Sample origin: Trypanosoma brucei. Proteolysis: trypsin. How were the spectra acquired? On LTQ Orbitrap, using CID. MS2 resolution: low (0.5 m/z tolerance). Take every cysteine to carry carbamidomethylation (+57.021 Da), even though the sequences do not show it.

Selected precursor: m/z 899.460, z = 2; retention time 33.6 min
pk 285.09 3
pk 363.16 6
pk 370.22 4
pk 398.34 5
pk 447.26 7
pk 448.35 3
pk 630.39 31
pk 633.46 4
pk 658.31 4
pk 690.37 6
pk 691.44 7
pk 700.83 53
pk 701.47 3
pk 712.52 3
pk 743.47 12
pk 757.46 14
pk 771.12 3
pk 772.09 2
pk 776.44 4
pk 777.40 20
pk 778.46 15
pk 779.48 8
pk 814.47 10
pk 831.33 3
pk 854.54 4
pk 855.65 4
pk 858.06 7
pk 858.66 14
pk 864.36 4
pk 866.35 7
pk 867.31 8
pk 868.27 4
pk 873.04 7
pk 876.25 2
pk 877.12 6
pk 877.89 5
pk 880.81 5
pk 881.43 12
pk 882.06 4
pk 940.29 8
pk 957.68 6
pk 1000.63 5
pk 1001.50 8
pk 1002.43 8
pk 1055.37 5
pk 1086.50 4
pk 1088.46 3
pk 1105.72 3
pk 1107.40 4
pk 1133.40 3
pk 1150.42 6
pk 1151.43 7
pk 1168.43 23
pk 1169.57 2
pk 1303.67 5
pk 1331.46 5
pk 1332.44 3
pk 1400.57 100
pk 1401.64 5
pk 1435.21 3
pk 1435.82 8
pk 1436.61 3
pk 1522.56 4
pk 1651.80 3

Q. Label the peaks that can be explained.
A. 363.16 y3, 630.39 y6, 743.47 y7, 858.66 y8, 957.68 y9, 1086.50 y10, 1303.67 y12, 1400.57 y13, 700.83 y13++, 757.46 y14++, 814.47 y15++, 285.09 b3, 398.34 b4, 940.29 b9, 1055.37 b10, 1168.43 b11, 1435.82 b14, 1522.56 b15, 1651.80 b16, 1150.42 b11-H2O, 1151.43 b11-NH3, 370.22 a4, 1169.57 b11 M+1, 1401.64 y13 M+1

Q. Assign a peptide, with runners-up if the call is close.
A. GINLPGCEVDLPAVSEK
Chance of being right: 0.99

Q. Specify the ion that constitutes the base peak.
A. m/z 1400.57 is identified as y13, representing the last 13 residues (PGCEVDLPAVSEK), charge 1+.